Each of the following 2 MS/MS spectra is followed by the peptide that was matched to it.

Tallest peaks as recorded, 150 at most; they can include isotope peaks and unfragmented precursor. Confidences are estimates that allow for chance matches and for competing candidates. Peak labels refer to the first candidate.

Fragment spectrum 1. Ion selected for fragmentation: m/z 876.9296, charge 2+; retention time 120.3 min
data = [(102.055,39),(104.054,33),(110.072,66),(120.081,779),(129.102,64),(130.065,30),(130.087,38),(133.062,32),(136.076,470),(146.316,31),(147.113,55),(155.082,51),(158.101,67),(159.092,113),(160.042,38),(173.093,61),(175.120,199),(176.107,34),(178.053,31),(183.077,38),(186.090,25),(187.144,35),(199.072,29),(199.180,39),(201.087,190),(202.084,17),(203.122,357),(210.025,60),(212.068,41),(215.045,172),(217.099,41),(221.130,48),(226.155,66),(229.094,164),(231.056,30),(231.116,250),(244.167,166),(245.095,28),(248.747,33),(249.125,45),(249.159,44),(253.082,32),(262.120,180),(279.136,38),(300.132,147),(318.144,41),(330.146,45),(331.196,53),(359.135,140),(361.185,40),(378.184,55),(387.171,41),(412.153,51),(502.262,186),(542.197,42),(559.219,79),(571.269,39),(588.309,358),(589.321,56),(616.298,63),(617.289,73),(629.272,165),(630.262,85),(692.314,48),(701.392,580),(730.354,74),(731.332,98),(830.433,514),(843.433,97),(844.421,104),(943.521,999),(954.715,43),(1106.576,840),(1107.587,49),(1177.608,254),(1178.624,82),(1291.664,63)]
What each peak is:
mz,ion
175.120,y1 +R
361.185,y3 +GE
588.309,y6 +GGL
701.392,y7 +L
830.433,y8 +E
943.521,y9 +L
1106.576,y10 +Y
1177.608,y11 +A
589.321,y11^2
1291.664,y12 +N
201.087,b2 +EA
183.077,b2-H2O
330.146,b3-H2O
559.219,b5-NH3
629.272,b6-H2O
630.262,b6-NH3
102.055,a1
173.093,a2
229.094,int NN
262.120,int FN
300.132,int NNA
120.081,imm F
136.076,imm Y
1107.587,y10 13C
Top candidate: EAFNNAYLELGGLGER (98%)
Mass error: -1.8 ppm | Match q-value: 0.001 | Observed mass: 1751.845 Da

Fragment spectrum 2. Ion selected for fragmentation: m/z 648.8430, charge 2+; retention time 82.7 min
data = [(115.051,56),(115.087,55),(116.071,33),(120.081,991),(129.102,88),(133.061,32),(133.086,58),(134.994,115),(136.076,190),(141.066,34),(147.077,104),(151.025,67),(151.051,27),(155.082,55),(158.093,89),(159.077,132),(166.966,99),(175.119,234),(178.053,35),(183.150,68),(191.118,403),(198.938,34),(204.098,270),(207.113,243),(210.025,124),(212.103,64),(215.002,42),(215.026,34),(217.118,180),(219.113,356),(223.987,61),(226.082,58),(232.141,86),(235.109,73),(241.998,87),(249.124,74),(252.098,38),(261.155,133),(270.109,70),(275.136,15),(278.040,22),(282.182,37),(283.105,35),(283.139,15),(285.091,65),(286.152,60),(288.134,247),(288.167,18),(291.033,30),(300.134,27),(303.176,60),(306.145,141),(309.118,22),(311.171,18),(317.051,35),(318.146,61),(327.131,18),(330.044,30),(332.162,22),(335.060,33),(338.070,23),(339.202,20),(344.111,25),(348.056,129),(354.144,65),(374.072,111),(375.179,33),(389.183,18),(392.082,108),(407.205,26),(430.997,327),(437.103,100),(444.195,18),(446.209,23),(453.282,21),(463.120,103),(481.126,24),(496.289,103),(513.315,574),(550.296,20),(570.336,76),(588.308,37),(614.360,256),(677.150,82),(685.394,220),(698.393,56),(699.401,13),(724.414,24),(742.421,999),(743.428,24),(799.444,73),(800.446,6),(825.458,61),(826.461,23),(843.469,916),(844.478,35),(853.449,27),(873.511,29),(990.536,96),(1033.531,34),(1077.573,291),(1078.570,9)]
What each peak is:
mz,ion
175.119,y1 +R
232.141,y2 +G
303.176,y3 +A
513.315,y5 +PI
614.360,y6 +T
685.394,y7 +A
742.421,y8 +G
843.469,y9 +T
990.536,y10 +F
1077.573,y11 +S
219.113,b2 +FA
306.145,b3 +S
158.093,y1-NH3
286.152,y3-NH3
496.289,y5-NH3
724.414,y8-H2O
825.458,y9-H2O
288.134,b3-H2O
191.118,a2
141.066,int AS-H2O
159.077,int AS
207.113,int SF-CO
235.109,int SF
249.124,int FT
282.182,int PIA
339.202,int PIAG
120.081,imm F
743.428,y8 13C
826.461,y9-H2O 13C
844.478,y9 13C
1078.570,y11 13C
Top candidate: FASFTGATPIAGR with an M+1 precursor (99%)
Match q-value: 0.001 | Observed mass: 1295.671 Da (M+1 peak)

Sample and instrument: In terms of species, the sample is from Ixodes scapularis. The digest was prepared with trypsin. Instrument = Q Exactive HF.